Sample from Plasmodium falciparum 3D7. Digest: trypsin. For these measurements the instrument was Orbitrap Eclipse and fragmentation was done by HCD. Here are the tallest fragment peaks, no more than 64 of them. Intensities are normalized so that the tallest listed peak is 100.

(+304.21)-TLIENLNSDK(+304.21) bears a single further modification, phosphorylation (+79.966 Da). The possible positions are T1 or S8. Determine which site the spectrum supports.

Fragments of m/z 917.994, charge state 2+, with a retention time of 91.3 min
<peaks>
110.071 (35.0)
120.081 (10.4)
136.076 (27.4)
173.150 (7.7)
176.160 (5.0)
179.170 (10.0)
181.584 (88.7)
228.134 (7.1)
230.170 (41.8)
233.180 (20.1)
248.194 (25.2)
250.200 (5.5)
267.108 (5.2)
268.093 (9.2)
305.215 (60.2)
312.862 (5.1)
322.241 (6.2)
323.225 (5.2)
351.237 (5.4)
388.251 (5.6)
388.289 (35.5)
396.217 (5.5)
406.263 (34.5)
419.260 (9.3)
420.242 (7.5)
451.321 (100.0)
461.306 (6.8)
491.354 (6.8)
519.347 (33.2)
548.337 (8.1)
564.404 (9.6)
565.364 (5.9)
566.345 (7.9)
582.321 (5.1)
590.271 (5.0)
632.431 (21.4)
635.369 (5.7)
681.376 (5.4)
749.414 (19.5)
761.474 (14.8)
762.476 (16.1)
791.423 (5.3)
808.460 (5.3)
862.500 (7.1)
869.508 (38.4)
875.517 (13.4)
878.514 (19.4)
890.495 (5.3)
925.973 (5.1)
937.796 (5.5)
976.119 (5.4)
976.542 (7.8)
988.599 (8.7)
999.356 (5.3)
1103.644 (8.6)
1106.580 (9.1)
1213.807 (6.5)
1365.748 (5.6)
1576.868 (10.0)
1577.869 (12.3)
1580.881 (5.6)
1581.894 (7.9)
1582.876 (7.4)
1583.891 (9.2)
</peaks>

The modification is placed on S8, which gives (+304.21)-TLIENLNS(+79.97)DK(+304.21). With the modification on S8 there is a fit to b1 at 406.263, b2 at 519.347 and b3 at 632.431; with it on T1 there is not.

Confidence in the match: 99%
Interpreted peaks: {"y1": 451.321, "tag ion": 305.215, "b1": 406.263, "b2": 519.347, "b3": 632.431, "y4-98": 749.414, "b4": 761.474, "b5": 875.517, "b6": 988.599, "y2-18": 548.337, "y2": 566.345, "y6-98": 976.542, "y5-98": 862.500, "a2": 491.354, "y3-98": 635.369}